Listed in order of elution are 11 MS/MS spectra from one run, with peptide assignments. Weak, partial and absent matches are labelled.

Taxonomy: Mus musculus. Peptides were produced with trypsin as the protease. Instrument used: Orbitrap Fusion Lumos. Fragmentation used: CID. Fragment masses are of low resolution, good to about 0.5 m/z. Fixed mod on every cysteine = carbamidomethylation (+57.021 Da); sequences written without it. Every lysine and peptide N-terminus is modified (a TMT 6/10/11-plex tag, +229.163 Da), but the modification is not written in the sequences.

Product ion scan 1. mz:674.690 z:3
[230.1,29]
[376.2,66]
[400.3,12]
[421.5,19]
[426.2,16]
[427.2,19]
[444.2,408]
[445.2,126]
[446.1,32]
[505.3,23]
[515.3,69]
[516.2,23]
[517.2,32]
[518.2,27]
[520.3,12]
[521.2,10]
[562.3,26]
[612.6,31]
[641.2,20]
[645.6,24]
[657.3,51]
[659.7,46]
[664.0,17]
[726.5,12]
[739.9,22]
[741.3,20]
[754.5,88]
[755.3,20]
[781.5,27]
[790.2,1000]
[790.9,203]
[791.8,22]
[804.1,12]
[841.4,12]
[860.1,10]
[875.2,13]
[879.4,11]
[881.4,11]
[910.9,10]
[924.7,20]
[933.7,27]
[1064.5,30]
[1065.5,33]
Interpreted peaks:
790.2: b14²⁺
444.2: y4
445.2: y4 isotope
754.5: y15²⁺
515.3: b3
516.2: b3 isotope
Peptide call: GIDGLRGP(+15.99)P(+15.99)GPQGDP(+15.99)GVR
How sure: 0.25
Next best: GIDGLRGPP(+15.99)GP(+15.99)QGDP(+15.99)GVR [0.10]
The site of the modification is ambiguous.

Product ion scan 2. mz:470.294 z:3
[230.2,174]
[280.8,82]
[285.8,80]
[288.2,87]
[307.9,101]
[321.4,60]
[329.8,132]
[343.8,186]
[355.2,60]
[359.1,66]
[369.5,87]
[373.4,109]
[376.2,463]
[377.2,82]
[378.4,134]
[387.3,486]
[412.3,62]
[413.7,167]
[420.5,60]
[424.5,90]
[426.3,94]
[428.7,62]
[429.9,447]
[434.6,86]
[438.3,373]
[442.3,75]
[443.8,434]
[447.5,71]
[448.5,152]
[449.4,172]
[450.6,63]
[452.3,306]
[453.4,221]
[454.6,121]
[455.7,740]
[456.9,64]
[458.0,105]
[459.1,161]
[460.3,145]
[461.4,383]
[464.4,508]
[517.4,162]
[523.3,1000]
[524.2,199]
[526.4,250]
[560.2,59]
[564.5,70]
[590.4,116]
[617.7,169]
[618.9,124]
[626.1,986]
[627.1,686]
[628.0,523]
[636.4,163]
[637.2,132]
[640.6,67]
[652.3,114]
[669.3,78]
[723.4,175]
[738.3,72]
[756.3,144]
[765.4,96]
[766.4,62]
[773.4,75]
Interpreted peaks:
523.3: y2
464.4: p-H2O³⁺
387.3: b5²⁺
376.2: y1
443.8: b6²⁺
524.2: y2 isotope
343.8: b4²⁺
723.4: y4
636.4: y3
517.4: b7²⁺
448.5: y6²⁺
378.4: b5-H2O²⁺
377.2: y1 isotope
669.3: b4-NH3
773.4: b5
359.1: y1-NH3
Peptide call: RQTASIFK
How sure: 0.99
Modified residues: only the fixed ones; Cleavage: one end was not made by the enzyme

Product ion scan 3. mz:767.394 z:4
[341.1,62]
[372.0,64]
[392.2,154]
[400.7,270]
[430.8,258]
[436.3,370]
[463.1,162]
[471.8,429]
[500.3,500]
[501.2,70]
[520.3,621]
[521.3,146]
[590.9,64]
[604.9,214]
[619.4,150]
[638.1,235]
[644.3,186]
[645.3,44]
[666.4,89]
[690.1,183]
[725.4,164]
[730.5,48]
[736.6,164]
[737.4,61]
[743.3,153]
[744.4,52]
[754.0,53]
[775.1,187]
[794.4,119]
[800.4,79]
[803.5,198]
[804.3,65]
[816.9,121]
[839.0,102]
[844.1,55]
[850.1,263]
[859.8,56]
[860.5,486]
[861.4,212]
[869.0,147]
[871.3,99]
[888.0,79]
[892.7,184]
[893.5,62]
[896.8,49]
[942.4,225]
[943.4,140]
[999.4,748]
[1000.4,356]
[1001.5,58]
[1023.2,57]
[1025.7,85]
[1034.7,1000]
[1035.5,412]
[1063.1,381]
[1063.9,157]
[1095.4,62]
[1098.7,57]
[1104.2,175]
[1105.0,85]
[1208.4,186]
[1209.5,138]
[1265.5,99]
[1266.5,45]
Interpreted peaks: nothing assigned
Peptide call: not identified

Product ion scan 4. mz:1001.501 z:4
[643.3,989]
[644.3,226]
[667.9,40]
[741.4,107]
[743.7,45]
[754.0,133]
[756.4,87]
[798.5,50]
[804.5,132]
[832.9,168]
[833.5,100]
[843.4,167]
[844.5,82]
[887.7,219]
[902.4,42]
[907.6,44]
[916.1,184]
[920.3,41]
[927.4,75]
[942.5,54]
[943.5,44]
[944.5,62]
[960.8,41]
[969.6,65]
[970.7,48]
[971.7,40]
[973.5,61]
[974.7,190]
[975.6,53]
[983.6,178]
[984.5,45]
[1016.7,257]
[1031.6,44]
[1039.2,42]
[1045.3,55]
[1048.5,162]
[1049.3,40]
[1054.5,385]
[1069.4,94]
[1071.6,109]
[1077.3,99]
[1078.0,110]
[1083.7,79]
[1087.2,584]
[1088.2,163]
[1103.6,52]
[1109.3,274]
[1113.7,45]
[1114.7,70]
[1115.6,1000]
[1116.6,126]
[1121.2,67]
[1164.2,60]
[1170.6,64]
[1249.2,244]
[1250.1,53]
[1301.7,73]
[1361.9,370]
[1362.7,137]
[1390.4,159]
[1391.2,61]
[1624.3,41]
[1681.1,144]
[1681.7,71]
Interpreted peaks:
1115.6: b22²⁺
643.3: y6
1087.2: b21²⁺
1361.9: b27²⁺
1249.2: y26²⁺ or b25²⁺
644.3: y6 isotope
887.7: y18²⁺
974.7: b19²⁺
916.1: y19²⁺
832.9: b16²⁺
843.4: y8
1390.4: b28²⁺
1681.1: b34²⁺
754.0: b14²⁺ or y15²⁺
804.5: b15²⁺
1078.0: b21-H2O²⁺
741.4: b6
1069.4: y33³⁺
756.4: y7
844.5: y8 isotope
798.5: b7
1113.7: y23²⁺
1624.3: b33²⁺
667.9: b12²⁺
Peptide call: GINGAVGPP(+15.99)GP(+15.99)RGDTGP(+15.99)P(+15.99)GPQGPP(+15.99)GPQGPNGLSIPGEQGR
How sure: 0.35
Next best: GINGAVGP(+15.99)P(+15.99)GPRGDTGP(+15.99)P(+15.99)GPQGPP(+15.99)GPQGPNGLSIPGEQGR [0.25]
The site of the modification is ambiguous.

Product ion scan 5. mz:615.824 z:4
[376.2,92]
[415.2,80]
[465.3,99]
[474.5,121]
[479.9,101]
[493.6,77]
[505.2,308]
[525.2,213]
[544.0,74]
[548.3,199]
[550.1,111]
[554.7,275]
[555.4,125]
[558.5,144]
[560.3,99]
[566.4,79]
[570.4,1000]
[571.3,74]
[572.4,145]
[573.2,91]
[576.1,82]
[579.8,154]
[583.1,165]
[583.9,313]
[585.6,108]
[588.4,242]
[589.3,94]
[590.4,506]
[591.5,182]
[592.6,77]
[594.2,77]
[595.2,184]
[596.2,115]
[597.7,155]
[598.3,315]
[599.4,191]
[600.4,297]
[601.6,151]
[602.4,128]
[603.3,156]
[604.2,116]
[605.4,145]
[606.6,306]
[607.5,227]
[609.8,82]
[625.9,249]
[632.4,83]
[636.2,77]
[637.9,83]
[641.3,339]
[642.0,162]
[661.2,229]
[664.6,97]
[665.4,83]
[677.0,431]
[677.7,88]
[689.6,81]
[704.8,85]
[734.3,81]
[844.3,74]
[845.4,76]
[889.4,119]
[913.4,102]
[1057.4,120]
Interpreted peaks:
570.4: y9²⁺
590.4: b8²⁺
677.0: y12²⁺
641.3: y11²⁺
625.9: b9²⁺
376.2: y1
415.2: y2-H2O
636.2: b3
Peptide call: MQFPM(+15.99)EVAAAP(+15.99)GRP(+15.99)GPP(+15.99)GK
How sure: 0.40
Next best: MQFP(+15.99)MEVAAAP(+15.99)GRP(+15.99)GPP(+15.99)GK [0.10]; MQFPM(+15.99)EVAAAPGRP(+15.99)GP(+15.99)P(+15.99)GK [0.10]
The site of the modification is ambiguous.

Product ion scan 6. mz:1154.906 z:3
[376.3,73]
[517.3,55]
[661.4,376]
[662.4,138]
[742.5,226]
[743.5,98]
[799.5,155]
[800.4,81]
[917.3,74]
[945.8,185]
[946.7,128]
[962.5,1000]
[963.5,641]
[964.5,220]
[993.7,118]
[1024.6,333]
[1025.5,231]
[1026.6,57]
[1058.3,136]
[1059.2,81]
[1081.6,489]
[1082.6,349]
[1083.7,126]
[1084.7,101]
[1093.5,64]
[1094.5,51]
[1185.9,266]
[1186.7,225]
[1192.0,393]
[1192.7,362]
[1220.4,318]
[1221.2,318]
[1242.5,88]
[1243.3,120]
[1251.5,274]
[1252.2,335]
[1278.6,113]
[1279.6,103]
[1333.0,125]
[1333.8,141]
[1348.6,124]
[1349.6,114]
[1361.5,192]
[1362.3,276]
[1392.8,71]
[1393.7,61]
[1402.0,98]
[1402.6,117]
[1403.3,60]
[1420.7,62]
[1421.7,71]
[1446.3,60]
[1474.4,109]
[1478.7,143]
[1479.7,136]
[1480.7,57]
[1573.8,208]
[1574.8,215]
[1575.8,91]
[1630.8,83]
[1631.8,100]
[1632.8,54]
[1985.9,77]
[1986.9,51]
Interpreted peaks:
962.5: y7
963.5: y7 isotope
1081.6: b10
1192.0: y22²⁺
661.4: y4
1082.6: b10 isotope
1024.6: b9
1220.4: y23²⁺
1251.5: b25²⁺
1185.9: b24²⁺
1025.5: b9 isotope
742.5: b6
1574.8: b15 isotope
1573.8: b15
1361.5: y26²⁺
945.8: y17²⁺
799.5: b7
1478.7: y12
662.4: y4 isotope
1058.3: y19²⁺
1479.7: y12 isotope
1333.0: y25²⁺
1348.6: b13
1349.6: b13 isotope
1278.6: y10
1279.6: y10 isotope
1631.8: y14-NH3
1402.0: b28²⁺
743.5: b6 isotope
1630.8: b16
800.4: b7 isotope
917.3: y16²⁺
376.3: y1
1392.8: b28-H2O²⁺
1093.5: y8
517.3: b3
1632.8: y14-NH3 isotope
1094.5: y8 isotope
Peptide call: GETGPAGPQGPP(+15.99)GPQGPSGLSIQGMP(+15.99)GMP(+15.99)GDK
How sure: 0.30

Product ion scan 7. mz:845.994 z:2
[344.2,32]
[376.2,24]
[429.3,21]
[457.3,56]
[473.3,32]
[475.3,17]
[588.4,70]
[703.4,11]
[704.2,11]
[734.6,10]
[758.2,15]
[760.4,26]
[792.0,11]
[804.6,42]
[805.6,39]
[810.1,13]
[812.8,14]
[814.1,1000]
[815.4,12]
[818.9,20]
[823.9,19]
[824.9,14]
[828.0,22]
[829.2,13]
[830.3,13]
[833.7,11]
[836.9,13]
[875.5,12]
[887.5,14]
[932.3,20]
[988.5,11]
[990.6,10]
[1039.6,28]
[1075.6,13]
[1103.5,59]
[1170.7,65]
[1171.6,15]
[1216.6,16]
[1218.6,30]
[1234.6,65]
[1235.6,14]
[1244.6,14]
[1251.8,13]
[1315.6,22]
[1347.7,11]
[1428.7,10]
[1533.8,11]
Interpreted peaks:
588.4: y3
1234.6: y9
1103.5: b8
804.6: y5
344.2: b1
760.4: a5
376.2: y1
1315.6: b10
429.3: a2
475.3: y2
1235.6: y9 isotope
988.5: b7
703.4: y4
Peptide call: NLPM(+15.99)SVTDIVK
How sure: 0.80
Next best: NLP(+15.99)MSVTDIVK [0.20]
The site of the modification is ambiguous.
Protein: DnaJ homolog subfamily B member 4 (Dnajb4, Q9D832)

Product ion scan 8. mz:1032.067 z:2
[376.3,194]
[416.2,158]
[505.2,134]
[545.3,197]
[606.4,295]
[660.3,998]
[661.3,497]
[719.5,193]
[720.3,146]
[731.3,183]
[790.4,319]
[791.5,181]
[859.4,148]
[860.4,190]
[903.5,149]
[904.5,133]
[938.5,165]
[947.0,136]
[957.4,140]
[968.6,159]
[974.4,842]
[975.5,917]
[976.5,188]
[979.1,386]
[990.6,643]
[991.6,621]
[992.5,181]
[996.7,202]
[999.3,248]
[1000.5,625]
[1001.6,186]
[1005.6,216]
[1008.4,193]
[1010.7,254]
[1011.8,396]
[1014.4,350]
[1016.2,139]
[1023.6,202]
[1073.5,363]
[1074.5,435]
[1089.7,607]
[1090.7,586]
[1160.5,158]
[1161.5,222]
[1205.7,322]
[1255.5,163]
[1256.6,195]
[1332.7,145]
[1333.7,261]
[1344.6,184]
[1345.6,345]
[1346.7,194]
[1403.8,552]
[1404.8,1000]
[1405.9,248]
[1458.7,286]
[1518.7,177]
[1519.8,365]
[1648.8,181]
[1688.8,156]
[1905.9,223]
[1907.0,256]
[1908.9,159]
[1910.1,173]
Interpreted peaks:
660.3: b4
974.4: b7
990.6: y7
1089.7: y8
1403.8: y11
661.3: b4 isotope
1073.5: b8
790.4: y5
606.4: y3
545.3: b3
1256.6: b10-NH3
376.3: y1
719.5: y4
1344.6: b11
731.3: b5
791.5: y5 isotope
1518.7: y12
1160.5: b9
416.2: b2
903.5: y6
859.4: b6
1332.7: y10
957.4: b7-NH3
505.2: y2
Peptide call: SVEDAQDVSLALTQ(+0.98)K
How sure: 0.98
Modified residues: deamidation on Q14; Protein: Collagen alpha-3(VI) chain (Col6a3, E9PWQ3)

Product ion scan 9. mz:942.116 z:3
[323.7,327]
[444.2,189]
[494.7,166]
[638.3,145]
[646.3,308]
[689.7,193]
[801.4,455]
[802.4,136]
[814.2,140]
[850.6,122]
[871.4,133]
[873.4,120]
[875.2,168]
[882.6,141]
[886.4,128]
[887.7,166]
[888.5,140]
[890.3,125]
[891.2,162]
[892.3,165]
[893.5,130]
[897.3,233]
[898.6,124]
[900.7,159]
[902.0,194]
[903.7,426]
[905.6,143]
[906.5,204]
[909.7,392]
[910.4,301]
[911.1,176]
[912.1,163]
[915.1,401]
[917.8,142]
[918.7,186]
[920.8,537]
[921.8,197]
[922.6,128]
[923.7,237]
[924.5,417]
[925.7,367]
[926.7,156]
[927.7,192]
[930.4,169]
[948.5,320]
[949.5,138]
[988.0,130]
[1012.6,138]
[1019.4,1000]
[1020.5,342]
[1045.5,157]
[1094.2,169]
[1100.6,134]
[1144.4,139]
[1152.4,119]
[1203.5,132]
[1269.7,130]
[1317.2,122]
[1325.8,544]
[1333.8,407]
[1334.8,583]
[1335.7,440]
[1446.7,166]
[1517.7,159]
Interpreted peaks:
1019.4: b7
1325.8: b21²⁺
801.4: b5
903.7: y15²⁺
1020.5: b7 isotope
323.7: y5²⁺
948.5: b6
646.3: y5
689.7: y11²⁺
444.2: y3
918.7: b14²⁺
1094.2: y18²⁺
494.7: y8²⁺
1446.7: b11
1517.7: b12
638.3: b4
1144.4: y19²⁺
1012.6: y17²⁺
949.5: b6 isotope
802.4: b5 isotope
1203.5: b9
1269.7: y21²⁺
Peptide call: GSYTYFAPSNEAW(+3.99)ENLDSDIRR
How sure: 0.90
Modified residues: oxidation to kynurenine on W13; Protein: Periostin (Postn, Q62009)

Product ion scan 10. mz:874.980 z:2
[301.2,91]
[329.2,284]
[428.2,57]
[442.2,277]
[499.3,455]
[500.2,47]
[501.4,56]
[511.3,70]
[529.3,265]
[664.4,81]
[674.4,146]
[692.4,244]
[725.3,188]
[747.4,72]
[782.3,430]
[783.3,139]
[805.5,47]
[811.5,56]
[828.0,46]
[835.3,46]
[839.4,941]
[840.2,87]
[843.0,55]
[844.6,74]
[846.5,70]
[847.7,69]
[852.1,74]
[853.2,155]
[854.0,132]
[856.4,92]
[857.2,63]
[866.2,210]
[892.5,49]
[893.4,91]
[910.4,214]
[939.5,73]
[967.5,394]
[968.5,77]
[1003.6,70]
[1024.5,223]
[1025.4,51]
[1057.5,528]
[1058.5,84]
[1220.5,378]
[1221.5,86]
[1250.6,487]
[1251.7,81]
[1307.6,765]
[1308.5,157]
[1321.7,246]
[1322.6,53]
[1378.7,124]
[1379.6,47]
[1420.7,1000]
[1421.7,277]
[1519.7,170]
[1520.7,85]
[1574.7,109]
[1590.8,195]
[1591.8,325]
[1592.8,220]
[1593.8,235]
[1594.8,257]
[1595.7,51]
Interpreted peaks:
1420.7: y13
839.4: b5
1307.6: y12
1057.5: y10
1250.6: b9
499.3: y5
782.3: y8
967.5: b6
1220.5: y11
329.2: b1
442.2: b2
1421.7: y13 isotope
529.3: b3
1321.7: b10
692.4: b4
1024.5: b7
910.4: y9
866.2: p-H2O²⁺
725.3: y7
1308.5: y12 isotope
674.4: b4-H2O
783.3: y8 isotope
1378.7: b11
1574.7: b13
301.2: a1
893.4: y9-NH3
840.2: b5 isotope
1221.5: y11 isotope
1058.5: y10 isotope
1251.7: b9 isotope
664.4: a4
968.5: b6 isotope
939.5: a6
511.3: b3-H2O
428.2: y4
811.5: a5
501.4: a3
1322.6: b10 isotope
1025.4: b7 isotope
892.5: y9-H2O
1379.6: b11 isotope
500.2: y5 isotope
Peptide call: VLSYFQGPEAGPVR
How sure: 0.99
Modified residues: only the fixed ones; Protein: Retinol-binding protein 3 (Rbp3, P49194); Cleavage: one end was not made by the enzyme

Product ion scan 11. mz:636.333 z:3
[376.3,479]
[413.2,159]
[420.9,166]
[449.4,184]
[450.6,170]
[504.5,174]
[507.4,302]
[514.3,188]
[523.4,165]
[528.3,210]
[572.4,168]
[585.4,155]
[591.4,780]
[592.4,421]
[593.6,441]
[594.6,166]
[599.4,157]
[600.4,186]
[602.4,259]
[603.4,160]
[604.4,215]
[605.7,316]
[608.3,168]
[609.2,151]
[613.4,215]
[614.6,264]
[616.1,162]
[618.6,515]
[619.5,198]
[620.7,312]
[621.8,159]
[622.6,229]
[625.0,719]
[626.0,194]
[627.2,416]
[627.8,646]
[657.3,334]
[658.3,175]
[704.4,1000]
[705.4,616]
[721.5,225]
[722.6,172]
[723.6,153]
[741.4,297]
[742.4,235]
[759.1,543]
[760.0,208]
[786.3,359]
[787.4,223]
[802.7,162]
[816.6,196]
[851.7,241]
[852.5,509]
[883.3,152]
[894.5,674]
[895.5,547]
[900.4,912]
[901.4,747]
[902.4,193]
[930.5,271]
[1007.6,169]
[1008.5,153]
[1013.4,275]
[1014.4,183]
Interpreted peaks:
704.4: b4
900.4: y7
591.4: b3
894.5: b5
786.3: y6
657.3: y5
507.4: y8²⁺
1013.4: y8
602.4: y9²⁺
787.4: y6 isotope
528.3: y4
816.6: b11²⁺
1014.4: y8 isotope
658.3: y5 isotope
504.5: b6²⁺
1007.6: b6
413.2: y3
Peptide call: TFLIW(+3.99)INEEDHTR
How sure: 0.90
Modified residues: oxidation to kynurenine on W5; Protein: Creatine kinase S-type, mitochondrial (Ckmt2, Q6P8J7)